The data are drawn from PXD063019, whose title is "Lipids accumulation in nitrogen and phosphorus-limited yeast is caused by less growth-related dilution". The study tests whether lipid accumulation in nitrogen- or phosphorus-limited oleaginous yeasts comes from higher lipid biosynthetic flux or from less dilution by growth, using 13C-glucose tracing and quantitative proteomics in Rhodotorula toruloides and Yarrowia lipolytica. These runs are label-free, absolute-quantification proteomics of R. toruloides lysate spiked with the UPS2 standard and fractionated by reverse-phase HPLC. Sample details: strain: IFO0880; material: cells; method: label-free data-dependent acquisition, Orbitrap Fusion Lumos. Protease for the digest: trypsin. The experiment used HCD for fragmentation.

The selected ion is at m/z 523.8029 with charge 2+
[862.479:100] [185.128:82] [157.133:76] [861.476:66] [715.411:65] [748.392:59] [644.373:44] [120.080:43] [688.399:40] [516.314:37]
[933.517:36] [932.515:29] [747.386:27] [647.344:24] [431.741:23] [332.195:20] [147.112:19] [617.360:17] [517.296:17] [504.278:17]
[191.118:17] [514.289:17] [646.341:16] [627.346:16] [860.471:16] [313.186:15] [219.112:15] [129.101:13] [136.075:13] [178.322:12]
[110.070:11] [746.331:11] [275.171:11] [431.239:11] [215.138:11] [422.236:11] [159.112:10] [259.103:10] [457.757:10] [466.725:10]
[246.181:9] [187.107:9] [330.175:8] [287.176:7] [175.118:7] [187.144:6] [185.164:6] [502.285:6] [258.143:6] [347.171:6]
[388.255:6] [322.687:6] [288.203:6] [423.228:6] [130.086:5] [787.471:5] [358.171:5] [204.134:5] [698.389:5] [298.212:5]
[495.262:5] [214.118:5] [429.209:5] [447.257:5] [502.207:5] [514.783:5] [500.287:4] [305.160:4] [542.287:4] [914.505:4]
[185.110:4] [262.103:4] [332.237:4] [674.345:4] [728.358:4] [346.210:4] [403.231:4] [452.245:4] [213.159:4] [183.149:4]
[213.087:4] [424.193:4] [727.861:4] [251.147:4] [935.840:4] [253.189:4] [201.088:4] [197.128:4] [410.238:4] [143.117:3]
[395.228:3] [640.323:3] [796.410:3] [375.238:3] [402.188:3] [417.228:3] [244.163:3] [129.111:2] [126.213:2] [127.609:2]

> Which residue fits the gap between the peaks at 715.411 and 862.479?
With a residue mass of 147.068, phenylalanine (F) matches the gap of 147.068.

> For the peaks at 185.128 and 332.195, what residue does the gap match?
Taking the difference yields 147.067, in agreement with phenylalanine (F), residue mass 147.068.

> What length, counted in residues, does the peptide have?
10 residues.

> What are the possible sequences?
#1 LAFAQGALQK (0.99)

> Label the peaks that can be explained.
120.080 is immonium F, 129.101 is y1-H2O, 130.086 is y1-NH3, 147.112 is y1, 157.133 is a2, 185.128 is b2, 191.118 is int AF-CO, 219.112 is int AF, 258.143 is y2-NH3, 275.171 is y2, 313.186 is int ALQ, 322.687 is y6²⁺, 332.195 is b3, 347.171 is int FAQ, 375.238 is a4, 388.255 is y3, 403.231 is b4, 423.228 is y8-NH3²⁺, 431.741 is y8²⁺, 516.314 is y5, 627.346 is y6-NH3, 644.373 is y6, 698.389 is y7-NH3, 715.411 is y7, 862.479 is y8, 933.517 is y9